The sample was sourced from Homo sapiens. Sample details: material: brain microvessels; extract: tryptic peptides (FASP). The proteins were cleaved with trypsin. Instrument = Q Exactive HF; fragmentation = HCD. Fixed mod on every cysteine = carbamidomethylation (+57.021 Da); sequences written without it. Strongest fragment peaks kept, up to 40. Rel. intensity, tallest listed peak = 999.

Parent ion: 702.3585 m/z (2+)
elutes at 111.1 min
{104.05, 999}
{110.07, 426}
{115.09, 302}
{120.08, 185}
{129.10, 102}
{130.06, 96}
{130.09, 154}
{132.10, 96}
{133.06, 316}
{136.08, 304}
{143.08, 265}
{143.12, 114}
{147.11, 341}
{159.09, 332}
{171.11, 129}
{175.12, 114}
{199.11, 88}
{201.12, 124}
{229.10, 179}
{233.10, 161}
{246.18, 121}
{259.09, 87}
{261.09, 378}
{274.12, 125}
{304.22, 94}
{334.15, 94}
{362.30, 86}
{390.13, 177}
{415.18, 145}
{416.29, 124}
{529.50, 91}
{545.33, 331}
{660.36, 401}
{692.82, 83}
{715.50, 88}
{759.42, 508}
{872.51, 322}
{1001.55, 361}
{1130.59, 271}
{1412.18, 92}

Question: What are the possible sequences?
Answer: AAMEELVDEGLVK, probability 99%

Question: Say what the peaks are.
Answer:
m/z 104.05: imm. M
m/z 115.09: a2
m/z 129.10: y1-H2O
m/z 130.09: y1-NH3
m/z 143.08: b2
m/z 143.12: internal GL-CO
m/z 147.11: y1
m/z 171.11: internal GL
m/z 233.10: internal ME-CO
m/z 246.18: y2
m/z 259.09: internal EE
m/z 261.09: internal ME
m/z 274.12: b3
m/z 390.13: internal MEE
m/z 415.18: internal DEGL
m/z 416.29: y4
m/z 545.33: y5
m/z 660.36: y6
m/z 759.42: y7
m/z 872.51: y8
m/z 1001.55: y9
m/z 1130.59: y10

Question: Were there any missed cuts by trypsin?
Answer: No, none.